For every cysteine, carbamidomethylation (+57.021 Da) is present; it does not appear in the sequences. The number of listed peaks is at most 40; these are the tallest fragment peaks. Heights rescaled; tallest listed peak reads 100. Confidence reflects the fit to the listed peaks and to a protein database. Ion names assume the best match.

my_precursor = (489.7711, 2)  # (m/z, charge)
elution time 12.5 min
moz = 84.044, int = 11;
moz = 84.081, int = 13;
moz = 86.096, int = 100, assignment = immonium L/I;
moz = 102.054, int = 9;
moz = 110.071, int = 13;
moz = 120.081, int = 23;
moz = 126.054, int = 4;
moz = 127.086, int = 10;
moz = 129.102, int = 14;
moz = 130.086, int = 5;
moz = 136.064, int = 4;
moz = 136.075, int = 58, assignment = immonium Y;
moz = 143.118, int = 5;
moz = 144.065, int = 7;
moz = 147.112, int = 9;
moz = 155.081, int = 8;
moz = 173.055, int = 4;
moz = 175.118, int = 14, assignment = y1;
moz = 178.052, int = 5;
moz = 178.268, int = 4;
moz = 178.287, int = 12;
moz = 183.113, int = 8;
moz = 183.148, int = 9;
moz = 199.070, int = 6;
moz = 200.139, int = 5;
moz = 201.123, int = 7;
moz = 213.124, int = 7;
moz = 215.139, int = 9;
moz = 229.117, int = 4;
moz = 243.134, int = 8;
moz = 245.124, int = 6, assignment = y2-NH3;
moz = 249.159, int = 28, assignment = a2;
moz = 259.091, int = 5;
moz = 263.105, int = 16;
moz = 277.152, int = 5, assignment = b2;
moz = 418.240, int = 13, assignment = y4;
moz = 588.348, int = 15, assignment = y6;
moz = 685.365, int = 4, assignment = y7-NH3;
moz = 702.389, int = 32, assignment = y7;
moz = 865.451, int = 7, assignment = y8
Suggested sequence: IYNGIGVSR - firm
Mods: none; Calculated mass: 977.5294 Da; Explained intensity: 53%; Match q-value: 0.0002; Source protein: Discoidin, CUB and LCCL domain-containing protein 2 (DCBLD2, Q96PD2); Location: 133-141; Organism: Homo sapiens; Precursor neutral mass: 977.528 Da; Stretches of unproven order: G4-I5, G6-S8

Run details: Species sampled: Homo sapiens. Digestion was done with trypsin. How were the spectra acquired? On Thermo Orbitrap Fusion Lumos Tribrid, using HCD.